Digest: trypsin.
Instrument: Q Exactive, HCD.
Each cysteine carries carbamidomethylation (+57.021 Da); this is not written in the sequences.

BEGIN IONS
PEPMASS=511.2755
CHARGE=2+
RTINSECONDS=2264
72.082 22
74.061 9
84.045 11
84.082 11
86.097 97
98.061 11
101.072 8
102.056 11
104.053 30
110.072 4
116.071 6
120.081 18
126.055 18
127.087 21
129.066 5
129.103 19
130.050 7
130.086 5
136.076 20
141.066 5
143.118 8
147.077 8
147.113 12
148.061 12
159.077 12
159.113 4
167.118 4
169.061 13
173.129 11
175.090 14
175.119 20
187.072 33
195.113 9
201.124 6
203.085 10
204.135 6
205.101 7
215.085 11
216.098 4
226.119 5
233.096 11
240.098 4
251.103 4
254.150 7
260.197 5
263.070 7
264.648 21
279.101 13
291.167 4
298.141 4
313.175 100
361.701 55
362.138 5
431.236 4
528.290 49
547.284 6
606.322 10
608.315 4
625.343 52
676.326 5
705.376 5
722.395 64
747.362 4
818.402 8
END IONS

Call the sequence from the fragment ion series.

Precursor (2+) at m/z 511.2755: neutral mass 1020.536 Da.

Take water plus a proton (19.018) as the start and read the y series from the C-terminus:
y1 175.119: +156.101 = R
y3 431.236: +256.117 = perhaps Q + Q
y4 528.290: +97.054 = P
y5 625.343: +97.053 = P
y6 722.395: +97.052 = P
Taking the last y ion from MH+ leaves 299.15 = maybe L/I + W; order not shown

What the steps support is [299.15]PPP[256.117]R; they leave the rest open.

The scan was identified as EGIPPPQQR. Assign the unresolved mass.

Gap 299.15 -> EGI (299.148)
Gap 256.117 -> QQ (256.117)
Peptide mass: 1020.535 Da (calculated).

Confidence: very high
Labelled peaks: 84.045 imm. E-H2O, 86.097 imm. L/I, 101.072 imm. Q, 102.056 a1, 159.077 a2, 167.118 int. PP-CO, 169.061 b2-H2O, 175.119 y1, 187.072 b2, 195.113 int. PP, 226.119 int. PQ, 264.648 y4++, 313.175 y5++, 361.701 y6++, 431.236 y3, 528.290 y4, 608.315 y5-NH3, 625.343 y5, 705.376 y6-NH3, 722.395 y6